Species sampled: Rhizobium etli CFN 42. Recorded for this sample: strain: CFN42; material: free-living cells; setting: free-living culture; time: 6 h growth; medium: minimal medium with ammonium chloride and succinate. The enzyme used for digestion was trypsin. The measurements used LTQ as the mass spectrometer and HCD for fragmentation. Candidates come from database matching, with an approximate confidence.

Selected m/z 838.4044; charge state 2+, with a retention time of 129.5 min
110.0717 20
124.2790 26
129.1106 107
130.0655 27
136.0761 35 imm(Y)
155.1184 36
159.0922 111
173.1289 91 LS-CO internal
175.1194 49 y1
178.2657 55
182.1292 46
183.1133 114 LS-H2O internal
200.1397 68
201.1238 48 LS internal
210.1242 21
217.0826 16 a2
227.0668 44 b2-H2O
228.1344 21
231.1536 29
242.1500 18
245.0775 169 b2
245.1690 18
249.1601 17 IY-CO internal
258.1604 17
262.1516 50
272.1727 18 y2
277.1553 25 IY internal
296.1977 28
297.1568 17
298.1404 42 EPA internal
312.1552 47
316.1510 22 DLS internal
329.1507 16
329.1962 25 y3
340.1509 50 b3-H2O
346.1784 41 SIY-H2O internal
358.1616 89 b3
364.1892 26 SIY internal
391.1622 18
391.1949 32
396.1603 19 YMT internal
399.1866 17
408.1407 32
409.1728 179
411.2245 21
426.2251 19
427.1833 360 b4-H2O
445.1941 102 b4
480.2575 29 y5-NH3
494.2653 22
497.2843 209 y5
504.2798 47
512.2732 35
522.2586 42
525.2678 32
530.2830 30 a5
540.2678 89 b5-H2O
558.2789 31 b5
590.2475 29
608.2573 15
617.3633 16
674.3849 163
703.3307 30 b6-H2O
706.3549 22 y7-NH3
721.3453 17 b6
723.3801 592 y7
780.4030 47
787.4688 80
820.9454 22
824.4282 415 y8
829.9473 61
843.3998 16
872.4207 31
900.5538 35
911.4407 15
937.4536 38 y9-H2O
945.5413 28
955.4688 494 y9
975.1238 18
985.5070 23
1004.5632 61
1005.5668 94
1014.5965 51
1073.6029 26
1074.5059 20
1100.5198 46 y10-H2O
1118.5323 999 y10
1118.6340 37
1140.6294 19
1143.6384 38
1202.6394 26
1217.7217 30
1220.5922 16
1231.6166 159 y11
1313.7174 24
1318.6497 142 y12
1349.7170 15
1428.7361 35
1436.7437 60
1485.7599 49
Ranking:
* EDLSIYMTPEPAGPR (confidence 99%)
Modified residues: none
Calculated monoisotopic mass: 1674.7923 Da
Error: +1.1 ppm
Matched intensity: 66%
Bonds covered: 11 of 14
Protein match: Transglutaminase-like protein (RHE_CH03589, Q2K492)
Observed mass: 1674.794 Da
Order taken from the database: E1-D2, P9-E10, P11-A12